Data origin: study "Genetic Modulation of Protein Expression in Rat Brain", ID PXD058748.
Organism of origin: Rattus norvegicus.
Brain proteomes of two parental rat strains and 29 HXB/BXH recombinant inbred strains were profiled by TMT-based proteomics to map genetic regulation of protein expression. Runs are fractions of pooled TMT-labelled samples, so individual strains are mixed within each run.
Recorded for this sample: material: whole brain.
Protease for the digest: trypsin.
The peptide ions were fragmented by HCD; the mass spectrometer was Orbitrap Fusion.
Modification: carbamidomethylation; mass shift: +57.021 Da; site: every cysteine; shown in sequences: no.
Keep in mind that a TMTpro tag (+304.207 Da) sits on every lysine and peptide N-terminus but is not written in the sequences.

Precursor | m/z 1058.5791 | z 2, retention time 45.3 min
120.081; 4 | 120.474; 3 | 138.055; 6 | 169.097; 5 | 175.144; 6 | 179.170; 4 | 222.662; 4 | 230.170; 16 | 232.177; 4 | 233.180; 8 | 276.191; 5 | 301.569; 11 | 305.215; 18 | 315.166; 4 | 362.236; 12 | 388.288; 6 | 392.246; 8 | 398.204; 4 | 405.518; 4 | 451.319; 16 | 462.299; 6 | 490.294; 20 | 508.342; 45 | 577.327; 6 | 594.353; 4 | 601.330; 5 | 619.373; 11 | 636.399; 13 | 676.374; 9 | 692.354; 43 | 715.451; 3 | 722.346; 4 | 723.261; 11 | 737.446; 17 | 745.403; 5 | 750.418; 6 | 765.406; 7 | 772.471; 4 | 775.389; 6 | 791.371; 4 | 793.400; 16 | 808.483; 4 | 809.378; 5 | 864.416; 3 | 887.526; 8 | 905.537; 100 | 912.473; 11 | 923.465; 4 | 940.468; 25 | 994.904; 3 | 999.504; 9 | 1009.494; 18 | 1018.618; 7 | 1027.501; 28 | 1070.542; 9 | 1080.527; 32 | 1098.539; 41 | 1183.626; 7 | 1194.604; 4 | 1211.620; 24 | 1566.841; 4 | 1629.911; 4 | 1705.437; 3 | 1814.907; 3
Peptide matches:
1) GQSDTFSAIPATQGK (0.99)
Modifications: only the fixed ones
Molecular formula: C80[13C]14H152N20[15N]4O30
Calculated mass: 2115.1457 Da
Error: -1.0 ppm
Explained intensity: 77%
Fragment assignments:
451.319 → y1
508.342 → y2
636.399 → y3
737.446 → y4
808.483 → y5
905.537 → y6
1018.618 → y7
362.236 → b1
490.294 → b2
577.327 → b3
692.354 → b4
793.400 → b5
940.468 → b6
1027.501 → b7
1098.539 → b8
1211.620 → b9
619.373 → y3-NH3
887.526 → y6-H2O
775.389 → b5-H2O
1009.494 → b7-H2O
1080.527 → b8-H2O
1194.604 → b9-NH3
462.299 → a2
765.406 → a5
912.473 → a6
999.504 → a7
1070.542 → a8
1183.626 → a9
169.097 → PA internal
398.204 → PATQ internal
120.081 → immonium F
305.215 → intact tag